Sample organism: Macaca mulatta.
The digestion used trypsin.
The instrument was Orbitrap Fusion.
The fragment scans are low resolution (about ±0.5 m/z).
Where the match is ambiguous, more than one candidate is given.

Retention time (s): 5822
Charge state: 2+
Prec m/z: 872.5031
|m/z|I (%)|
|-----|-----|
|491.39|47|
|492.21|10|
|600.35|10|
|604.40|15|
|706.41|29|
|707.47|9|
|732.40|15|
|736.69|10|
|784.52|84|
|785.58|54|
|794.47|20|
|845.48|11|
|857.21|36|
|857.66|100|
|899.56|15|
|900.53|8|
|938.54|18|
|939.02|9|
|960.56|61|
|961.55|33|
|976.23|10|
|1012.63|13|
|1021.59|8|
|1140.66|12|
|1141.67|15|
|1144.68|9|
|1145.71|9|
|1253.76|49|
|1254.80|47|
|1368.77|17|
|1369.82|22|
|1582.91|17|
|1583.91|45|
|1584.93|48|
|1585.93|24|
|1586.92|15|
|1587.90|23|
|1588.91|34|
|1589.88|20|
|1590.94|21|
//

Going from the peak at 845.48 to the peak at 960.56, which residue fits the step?
The gap amounts to 115.08; the matching residue is aspartate (D) at residue mass 115.03.

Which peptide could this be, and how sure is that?
[TMTpro]-ADIQLDALLSGAPR, 99%

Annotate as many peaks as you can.
600.35 (y6), 784.52 (y8), 899.56 (y9), 1012.63 (y10), 1140.66 (y11), 1253.76 (y12), 1368.77 (y13), 491.39 (b2), 604.40 (b3), 732.40 (b4), 845.48 (b5), 960.56 (b6), 1144.68 (b8), 492.21 (b2 iso1), 785.58 (y8 iso1), 900.53 (y9 iso1), 961.55 (b6 iso1), 1254.80 (y12 iso1)